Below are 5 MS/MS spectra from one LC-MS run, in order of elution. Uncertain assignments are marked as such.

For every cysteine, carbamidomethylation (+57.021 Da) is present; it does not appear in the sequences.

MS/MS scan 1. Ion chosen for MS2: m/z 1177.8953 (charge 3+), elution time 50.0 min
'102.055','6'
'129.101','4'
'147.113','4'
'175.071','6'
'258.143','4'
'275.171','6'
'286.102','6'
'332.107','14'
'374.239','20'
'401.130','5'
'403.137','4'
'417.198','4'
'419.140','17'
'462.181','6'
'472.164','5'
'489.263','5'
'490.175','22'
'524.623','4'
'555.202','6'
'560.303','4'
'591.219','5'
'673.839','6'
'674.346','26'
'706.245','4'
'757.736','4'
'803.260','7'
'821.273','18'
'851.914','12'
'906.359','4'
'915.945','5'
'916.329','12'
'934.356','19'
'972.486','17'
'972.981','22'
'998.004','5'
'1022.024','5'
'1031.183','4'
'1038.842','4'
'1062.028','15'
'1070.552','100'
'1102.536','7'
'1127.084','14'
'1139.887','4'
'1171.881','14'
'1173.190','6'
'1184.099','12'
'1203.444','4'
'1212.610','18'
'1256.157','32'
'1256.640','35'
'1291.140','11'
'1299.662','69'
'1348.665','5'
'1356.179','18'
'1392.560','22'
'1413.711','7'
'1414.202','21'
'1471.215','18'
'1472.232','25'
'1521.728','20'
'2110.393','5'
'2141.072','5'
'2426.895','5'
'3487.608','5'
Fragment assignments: y_15^2+ at 851.914, y_16^2+ +Q at 915.945, y_17^2+ +L at 972.486, y_18^2+ +V at 1022.024, y_19^2+ +P at 1070.552, y_20^2+ +I at 1127.084, y_21^2+ +N at 1184.099, y_22^2+ +G at 1212.610, y_23^2+ +S at 1256.157, y_24^2+ +S at 1299.662, y_25^2+ +I at 1356.179, y_26^2+ +D at 1413.711, y_27^2+ +D at 1471.215, y_28^2+ +T at 1521.728, b_2 +SS at 175.071, b_4 +ED at 419.140, b_5 +A at 490.175, b_6 +T at 591.219, b_7 +D at 706.245, b_8 +D at 821.273, b_9 +I at 934.356, b_14 at 1392.560, y_19-NH3^2+ at 1062.028, y_24-NH3^2+ at 1291.140, b_3-H2O at 286.102, b_4-H2O at 401.130, b_5-H2O at 472.164, b_8-H2O at 803.260, b_9-H2O at 916.329, a_5 at 462.181, a_9 at 906.359, precursor-H2O^3+ at 1171.881, int(SED) at 332.107, imm(E) at 102.055, y_17^2+ isotope at 972.981, y_26^2+ isotope at 1414.202
Putative peptide: SSEDATDDISSGNIPVLQKDKDNTN[Deamidated]VNADVQKL
Probability: 25%
Not ruled out: SSEDATDDISSGNIPVLQKDKDN[Deamidated]TNVNADVQKL [25%]; SSEDATDDISSGNIPVLQKDKDNTNVN[Deamidated]ADVQKL [20%]; SSEDATDDISSGNIPVLQKDKDNTNVNADVQ[Deamidated]KL [15%]
Precursor neutral mass: 3530.664 Da

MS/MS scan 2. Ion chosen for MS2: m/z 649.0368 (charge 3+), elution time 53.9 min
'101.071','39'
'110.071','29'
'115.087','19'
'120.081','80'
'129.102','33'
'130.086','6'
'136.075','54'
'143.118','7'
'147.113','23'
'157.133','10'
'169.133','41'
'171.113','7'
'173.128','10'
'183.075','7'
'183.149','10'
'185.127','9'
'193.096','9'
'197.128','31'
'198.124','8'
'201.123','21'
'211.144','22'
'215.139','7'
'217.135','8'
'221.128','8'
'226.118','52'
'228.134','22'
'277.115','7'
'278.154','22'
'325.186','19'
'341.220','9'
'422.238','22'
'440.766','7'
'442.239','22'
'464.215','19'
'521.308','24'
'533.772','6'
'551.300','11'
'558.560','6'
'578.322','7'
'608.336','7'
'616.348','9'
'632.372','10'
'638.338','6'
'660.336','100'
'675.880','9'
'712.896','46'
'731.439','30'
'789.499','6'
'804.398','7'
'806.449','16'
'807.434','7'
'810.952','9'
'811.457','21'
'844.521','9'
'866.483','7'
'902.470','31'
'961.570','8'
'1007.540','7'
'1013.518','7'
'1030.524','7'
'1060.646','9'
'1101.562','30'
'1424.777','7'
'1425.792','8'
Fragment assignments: y_8 at 902.470, y_9 +Q at 1030.524, y_10 +A at 1101.562, y_13 +PLI at 1424.777, y_13^2+ at 712.896, y_15^2+ +PV at 810.952, b_2 +VP at 197.128, b_3 +Q at 325.186, b_4 +P at 422.238, b_5 +V at 521.308, b_7 +PL at 731.439, b_8 +I at 844.521, y_9-NH3 at 1013.518, y_16-NH3^2+ at 866.483, a_2 at 169.133, int(PQPVPL) at 632.372, imm(Q) at 101.071, y_13 isotope at 1425.792
Putative peptide: VPQPVPLIAQKPVGEMKN
Probability: 90%
Share of listed intensity explained: 32% | Cleavages seen: 8 of 17 | Precursor neutral mass: 1944.089 Da

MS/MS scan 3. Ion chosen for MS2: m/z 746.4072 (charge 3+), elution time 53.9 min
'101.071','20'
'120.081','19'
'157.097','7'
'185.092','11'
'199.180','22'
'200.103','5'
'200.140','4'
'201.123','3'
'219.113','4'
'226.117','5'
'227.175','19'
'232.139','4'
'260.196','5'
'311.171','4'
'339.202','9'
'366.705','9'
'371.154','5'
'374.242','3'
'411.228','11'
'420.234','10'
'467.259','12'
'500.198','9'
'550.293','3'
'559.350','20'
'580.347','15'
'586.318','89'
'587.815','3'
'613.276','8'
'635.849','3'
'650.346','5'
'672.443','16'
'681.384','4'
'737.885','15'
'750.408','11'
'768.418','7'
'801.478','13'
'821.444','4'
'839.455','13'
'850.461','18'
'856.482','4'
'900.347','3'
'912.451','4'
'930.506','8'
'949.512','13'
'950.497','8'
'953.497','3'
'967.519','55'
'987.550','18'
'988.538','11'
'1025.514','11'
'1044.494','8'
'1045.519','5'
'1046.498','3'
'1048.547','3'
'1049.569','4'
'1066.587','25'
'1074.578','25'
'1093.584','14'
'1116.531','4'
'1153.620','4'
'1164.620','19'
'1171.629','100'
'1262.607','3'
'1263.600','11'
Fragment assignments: y_3 +IKN at 374.242, y_5 +GK at 559.350, y_6 +I at 672.443, y_7 +E at 801.478, y_9 +GE at 987.550, y_10 +S at 1074.578, y_11 +P at 1171.629, y_11^2+ at 586.318, y_12^2+ +V at 635.849, b_3 +LPQ at 339.202, b_5 +LQ at 580.347, b_6 +T at 681.384, b_7 +S at 768.418, b_8 +A at 839.455, b_9 +Q at 967.519, b_10 +V at 1066.587, y_11-H2O at 1153.620, b_7-H2O at 750.408, b_8-H2O at 821.444, b_9-H2O at 949.512, b_9-NH3 at 950.497, b_10-NH3 at 1049.569, int(PS-CO) at 157.097, int(PS) at 185.092, int(AQ) at 200.103, int(PQ) at 226.117, int(PSGE) at 371.154, int(PQLQ) at 467.259, int(PSGEE) at 500.198, imm(Q) at 101.071
Putative peptide: LPQLQTSAQVPSGEEIGKIKN
Probability: 95%
Share of listed intensity explained: 66% | Cleavages seen: 13 of 20 | Precursor neutral mass: 2236.200 Da

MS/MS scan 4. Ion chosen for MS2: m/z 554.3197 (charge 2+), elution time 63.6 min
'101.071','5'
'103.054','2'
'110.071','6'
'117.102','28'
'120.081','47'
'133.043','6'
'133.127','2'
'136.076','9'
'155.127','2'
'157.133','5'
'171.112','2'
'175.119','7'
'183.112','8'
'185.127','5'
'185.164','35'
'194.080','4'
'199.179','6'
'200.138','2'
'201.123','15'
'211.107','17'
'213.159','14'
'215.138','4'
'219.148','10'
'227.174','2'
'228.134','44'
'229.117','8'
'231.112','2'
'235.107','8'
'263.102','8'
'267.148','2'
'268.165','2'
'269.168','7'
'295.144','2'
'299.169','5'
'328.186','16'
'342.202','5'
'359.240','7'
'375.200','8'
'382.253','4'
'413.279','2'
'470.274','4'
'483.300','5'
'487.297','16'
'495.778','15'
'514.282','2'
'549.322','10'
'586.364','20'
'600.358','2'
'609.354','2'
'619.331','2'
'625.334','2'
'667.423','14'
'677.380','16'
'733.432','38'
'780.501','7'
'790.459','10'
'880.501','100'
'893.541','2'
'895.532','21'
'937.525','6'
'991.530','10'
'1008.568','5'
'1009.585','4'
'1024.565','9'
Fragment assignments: y_1 +R at 175.119, y_3 +AL at 359.240, y_4 +Q at 487.297, y_5 +V at 586.364, y_6 +F at 733.432, y_7 +F at 880.501, y_8 +Q at 1008.568, b_2 +VQ at 228.134, b_3 +F at 375.200, y_4-NH3 at 470.274, y_8-NH3 at 991.530, b_2-NH3 at 211.107, a_2 at 200.138, int(AL-CO) at 157.133, int(AL) at 185.127, int(FF-CO) at 267.148, int(FF) at 295.144, int(VQA) at 299.169, imm(Q) at 101.071, imm(F) at 120.081
Putative peptide: VQFFVQALR
Probability: 99%
Share of listed intensity explained: 50% | Cleavages seen: 7 of 8 | Precursor neutral mass: 1106.625 Da

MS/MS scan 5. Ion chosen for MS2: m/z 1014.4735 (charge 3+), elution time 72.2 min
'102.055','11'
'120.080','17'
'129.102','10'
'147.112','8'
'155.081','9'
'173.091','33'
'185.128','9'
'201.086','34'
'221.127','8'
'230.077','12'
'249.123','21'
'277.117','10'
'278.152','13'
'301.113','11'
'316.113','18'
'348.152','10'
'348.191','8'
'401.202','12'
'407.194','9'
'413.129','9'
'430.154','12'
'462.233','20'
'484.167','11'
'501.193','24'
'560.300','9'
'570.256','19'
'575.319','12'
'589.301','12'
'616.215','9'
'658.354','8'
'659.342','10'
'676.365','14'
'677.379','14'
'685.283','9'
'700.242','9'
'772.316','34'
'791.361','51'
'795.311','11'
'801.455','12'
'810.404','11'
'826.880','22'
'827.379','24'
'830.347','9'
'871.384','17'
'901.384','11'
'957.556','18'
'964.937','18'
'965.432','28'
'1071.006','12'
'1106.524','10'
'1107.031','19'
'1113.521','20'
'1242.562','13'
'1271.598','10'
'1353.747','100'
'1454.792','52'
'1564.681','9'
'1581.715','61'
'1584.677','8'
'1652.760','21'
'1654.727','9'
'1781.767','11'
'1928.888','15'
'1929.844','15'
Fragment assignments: y_13 at 1581.715, y_13^2+ at 791.361, y_14 +A at 1652.760, y_14^2+ at 826.880, y_16 +FE at 1928.888, y_16^2+ at 964.937, y_18^2+ +LV at 1071.006, y_19^2+ +A at 1106.524, b_2 +AE at 201.086, b_3 +D at 316.113, b_4 +N at 430.154, b_5 +A at 501.193, b_6 +D at 616.215, b_8 +TL at 830.347, b_9 +A at 901.384, b_11 +LV at 1113.521, b_18 at 1929.844, y_13-NH3 at 1564.681, b_4-NH3 at 413.129, b_5-NH3 at 484.167, b_7-NH3 at 700.242, b_16-NH3 at 1654.727, a_2 at 173.091, int(DNA) at 301.113, int(FEA) at 348.152, imm(E) at 102.055, imm(F) at 120.080, y_14^2+ isotope at 827.379, y_16^2+ isotope at 965.432, y_19^2+ isotope at 1107.031
Putative peptide: AEDNADTLALVFEAPNQ[Deamidated]EKVSDYEMKL
Probability: 45%
Not ruled out: AEDNADTLALVFEAPN[Deamidated]QEKVSDYEMKL [40%]
Precursor neutral mass: 3040.399 Da

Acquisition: This one is from Homo sapiens. Sample conditions: extract: diGly (K-epsilon-GG) ubiquitin remnant enrichment; method: triplex SILAC (light/medium/heavy), basic reversed-phase fractionation, Q Exactive; silac mix: light lenalidomide 1 uM, medium lenalidomide 0.1 uM, heavy DMSO; fraction: 6. Peptide fragmentation: HCD.